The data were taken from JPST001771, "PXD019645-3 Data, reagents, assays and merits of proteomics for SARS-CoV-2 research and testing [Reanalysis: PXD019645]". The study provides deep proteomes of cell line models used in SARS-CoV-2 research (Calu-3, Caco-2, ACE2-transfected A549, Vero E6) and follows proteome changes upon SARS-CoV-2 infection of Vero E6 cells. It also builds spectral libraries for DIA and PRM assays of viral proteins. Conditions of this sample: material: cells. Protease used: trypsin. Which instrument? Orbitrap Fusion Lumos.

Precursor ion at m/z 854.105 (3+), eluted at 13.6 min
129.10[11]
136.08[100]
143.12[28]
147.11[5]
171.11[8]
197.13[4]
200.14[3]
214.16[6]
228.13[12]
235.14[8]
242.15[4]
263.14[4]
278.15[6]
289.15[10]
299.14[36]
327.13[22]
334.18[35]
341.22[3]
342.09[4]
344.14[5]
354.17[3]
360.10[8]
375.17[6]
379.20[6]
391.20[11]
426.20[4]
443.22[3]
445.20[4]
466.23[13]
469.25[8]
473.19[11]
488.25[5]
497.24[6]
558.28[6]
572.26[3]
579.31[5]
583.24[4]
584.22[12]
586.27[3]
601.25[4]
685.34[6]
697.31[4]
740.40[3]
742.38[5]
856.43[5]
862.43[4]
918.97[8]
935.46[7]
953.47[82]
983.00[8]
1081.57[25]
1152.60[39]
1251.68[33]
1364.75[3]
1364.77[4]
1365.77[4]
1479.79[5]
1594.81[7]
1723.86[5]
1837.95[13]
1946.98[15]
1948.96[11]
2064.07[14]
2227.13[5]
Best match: GIYYVQLEDDIVAKPNYLSTMK
Confidence in the match: 99%
PTMs: none | Calculated monoisotopic mass: 2559.2931 Da | Matched intensity: 86% | Cleavages seen: 20 of 21 | Precursor neutral mass: 2559.293 Da
Ion assignments:
ion	m/z
y1-H2O	129.10
imm(Y)	136.08
a2	143.12
y1	147.11
b2	171.11
internal-AK	200.14
internal-QL-CO	214.16
internal-VQ	228.13
internal-YV-CO	235.14
internal-QL	242.15
internal-YV	263.14
y2	278.15
internal-YY-CO	299.14
internal-YY	327.13
b3	334.18
internal-VQL	341.22
internal-EDD-H2O	342.09
internal-DDI	344.14
internal-EDD	360.10
internal-PNY	375.17
y3	379.20
internal-YVQ	391.20
internal-YYV	426.20
y4	466.23
internal-LEDD	473.19
internal-PNYL	488.25
b4	497.24
y5	579.31
y13 2+	740.40
y6	742.38
y7	856.43
y15 2+	862.43
y16 2+	918.97
y8-H2O	935.46
y8	953.47
y17 2+	983.00
y9	1081.57
y10	1152.60
y11	1251.68
y12	1364.75
y13	1479.79
y14	1594.81
y15	1723.86
y17-H2O	1946.98
y18	2064.07
y19	2227.13